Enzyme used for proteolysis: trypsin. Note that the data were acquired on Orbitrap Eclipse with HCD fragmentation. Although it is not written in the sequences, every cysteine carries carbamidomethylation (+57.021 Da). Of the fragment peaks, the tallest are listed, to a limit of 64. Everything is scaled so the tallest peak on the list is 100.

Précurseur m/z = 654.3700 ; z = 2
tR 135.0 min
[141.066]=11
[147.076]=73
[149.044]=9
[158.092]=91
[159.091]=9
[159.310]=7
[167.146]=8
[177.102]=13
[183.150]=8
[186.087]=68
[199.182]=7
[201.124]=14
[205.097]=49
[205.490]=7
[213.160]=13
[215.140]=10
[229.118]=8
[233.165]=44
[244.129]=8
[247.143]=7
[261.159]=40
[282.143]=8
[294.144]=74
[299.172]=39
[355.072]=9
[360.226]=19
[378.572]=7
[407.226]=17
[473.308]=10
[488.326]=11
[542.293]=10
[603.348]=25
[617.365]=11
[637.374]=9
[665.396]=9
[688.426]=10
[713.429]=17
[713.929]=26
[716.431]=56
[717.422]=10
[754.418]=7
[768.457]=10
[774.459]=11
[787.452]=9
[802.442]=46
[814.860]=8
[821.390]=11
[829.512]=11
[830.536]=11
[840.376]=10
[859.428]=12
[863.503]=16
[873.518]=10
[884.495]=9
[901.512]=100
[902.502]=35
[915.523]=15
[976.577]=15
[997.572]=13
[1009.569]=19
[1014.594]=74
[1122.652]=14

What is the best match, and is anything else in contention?
NAIDKLFVLFGA
Posterior probability: 99%

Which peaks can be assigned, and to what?
147.08 y2; 158.09 a2; 177.10 internal-FG-CO; 186.09 b2; 201.12 internal-ID-CO; 205.10 internal-FG; 213.16 internal-VL; 229.12 internal-ID; 233.17 internal-LF-CO; 244.13 internal-DK; 247.14 internal-FV; 261.16 internal-LF; 282.14 b3-NH3; 294.14 y3; 299.17 b3; 360.23 internal-LFV; 407.23 y4; 473.31 internal-LFVL; 542.29 b5; 802.44 b7; 873.52 a8; 901.51 b8; 997.57 b9-NH3; 1009.57 y9; 1014.59 b9; 1122.65 y10

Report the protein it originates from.
Transaldolase (TALDO1, Q8VI73), residues 82 to 93; the same sequence is also encoded elsewhere (other genes: 5).